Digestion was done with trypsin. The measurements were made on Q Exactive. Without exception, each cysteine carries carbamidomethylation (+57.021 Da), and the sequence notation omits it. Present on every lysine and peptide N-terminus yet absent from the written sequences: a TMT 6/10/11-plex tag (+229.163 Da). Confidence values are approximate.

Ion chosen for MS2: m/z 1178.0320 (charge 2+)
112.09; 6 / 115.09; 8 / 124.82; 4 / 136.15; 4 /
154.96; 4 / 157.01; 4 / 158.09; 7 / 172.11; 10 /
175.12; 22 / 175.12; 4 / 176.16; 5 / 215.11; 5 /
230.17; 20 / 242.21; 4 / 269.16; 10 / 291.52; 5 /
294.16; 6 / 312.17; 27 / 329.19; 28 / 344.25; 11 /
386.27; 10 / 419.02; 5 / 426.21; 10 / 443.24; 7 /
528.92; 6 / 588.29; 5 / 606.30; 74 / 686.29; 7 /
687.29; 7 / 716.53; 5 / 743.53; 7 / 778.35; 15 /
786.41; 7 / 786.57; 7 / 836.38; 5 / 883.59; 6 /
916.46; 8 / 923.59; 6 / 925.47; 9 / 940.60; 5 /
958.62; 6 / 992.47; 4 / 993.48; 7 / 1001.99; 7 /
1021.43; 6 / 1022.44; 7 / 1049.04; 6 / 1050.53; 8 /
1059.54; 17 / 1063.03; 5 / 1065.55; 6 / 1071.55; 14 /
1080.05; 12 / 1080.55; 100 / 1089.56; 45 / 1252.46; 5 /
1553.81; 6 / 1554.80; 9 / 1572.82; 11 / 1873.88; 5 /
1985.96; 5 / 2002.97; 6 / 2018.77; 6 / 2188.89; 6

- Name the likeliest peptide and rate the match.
  RKAS[Phospho]GS[Phospho]ENEGDYNPGR
How sure: 99%

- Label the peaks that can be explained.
  112.09 (imm. R-NH3), 158.09 (y1-NH3), 175.12 (y1), 215.11 (y2-NH3), 230.17 (cleaved tag), 312.17 (y3-NH3), 329.19 (y3), 386.27 (b1), 426.21 (y4-NH3), 443.24 (y4), 606.30 (y5), 743.53 (b2), 778.35 (y7), 786.57 (a3), 883.59 (b4-H3PO4), 940.60 (b5-H3PO4), 1021.43 (y9), 1022.44 (y9 13C)

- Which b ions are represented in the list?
  b1 and b2.

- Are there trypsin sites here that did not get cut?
  Yes: after R1 and K2 (2 in all).

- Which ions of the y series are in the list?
  y1, y3, y4, y5, y7 and y9.

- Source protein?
  DNA topoisomerase 2-beta (TOP2B, Q02880), residues 1547 to 1562.